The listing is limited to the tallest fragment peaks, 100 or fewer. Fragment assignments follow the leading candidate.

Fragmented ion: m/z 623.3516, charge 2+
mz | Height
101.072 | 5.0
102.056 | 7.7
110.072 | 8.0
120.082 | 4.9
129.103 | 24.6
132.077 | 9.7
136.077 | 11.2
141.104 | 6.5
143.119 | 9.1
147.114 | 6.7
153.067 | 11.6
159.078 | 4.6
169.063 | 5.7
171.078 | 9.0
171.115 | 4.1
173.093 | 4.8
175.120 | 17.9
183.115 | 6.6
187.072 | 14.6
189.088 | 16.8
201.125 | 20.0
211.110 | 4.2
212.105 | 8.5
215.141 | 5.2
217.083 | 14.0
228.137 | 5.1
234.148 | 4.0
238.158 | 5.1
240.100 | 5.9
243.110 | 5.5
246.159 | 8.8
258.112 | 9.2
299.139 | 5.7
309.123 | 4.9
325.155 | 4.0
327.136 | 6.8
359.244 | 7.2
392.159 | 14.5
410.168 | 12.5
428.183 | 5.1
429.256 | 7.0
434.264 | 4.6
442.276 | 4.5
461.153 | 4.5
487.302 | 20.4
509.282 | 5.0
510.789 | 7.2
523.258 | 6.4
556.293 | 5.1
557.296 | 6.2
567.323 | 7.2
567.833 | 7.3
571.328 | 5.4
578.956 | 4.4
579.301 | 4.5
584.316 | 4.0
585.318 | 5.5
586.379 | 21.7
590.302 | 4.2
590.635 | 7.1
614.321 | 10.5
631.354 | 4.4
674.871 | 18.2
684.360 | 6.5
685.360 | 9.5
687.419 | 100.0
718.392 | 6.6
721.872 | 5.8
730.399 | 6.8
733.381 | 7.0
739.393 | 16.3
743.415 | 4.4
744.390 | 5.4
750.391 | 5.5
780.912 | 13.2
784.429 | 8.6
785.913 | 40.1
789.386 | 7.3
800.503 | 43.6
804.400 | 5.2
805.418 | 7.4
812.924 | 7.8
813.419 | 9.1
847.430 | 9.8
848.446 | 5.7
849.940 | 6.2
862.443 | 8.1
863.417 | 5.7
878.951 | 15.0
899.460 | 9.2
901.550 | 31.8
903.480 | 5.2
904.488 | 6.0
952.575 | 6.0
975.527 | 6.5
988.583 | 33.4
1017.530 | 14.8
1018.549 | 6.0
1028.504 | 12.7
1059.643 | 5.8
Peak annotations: 175.12 y_1 +R | 246.16 y_2 +A | 359.24 y_3 +L | 487.30 y_4 +Q | 586.38 y_5 +V | 687.42 y_6 +T | 800.50 y_7 +I | 901.55 y_8 +T | 988.58 y_9 +S | 187.07 b_2 +EG | 258.11 b_3 +A | 442.28 y_8-18^2 | 169.06 b_2-18 | 240.10 b_3-18 | 327.14 b_4-18 | 428.18 b_5-18 | 102.06 a_1 | 159.08 a_2 | 101.07 imm Q
Best candidate: EGASTITVQLAR (very likely)
PTMs: none | Chemical formula: C52H92N16O19 | Calculated mass: 1244.6725 Da | Explained intensity: 35% | Protein: Penicillin-binding protein 1A (DEACI_2858, A0A8S0Y3L3) | Position in protein: 131-142 | Precursor neutral mass: 1244.689 Da | Order not fixed by the main ion series: E1-G2

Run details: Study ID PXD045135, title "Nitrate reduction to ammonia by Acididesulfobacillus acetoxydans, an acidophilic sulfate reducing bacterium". The sample was taken from Acididesulfobacillus acetoxydans. The sample: strain: DSM 29876; material: cells; medium: anoxic basal medium with glycerol and yeast extract; time: mid-exponential phase; treatment: nitrate as electron acceptor (20 mM nitrate). Enzyme: trypsin. Run on Orbitrap Exploris 480, fragmented with HCD.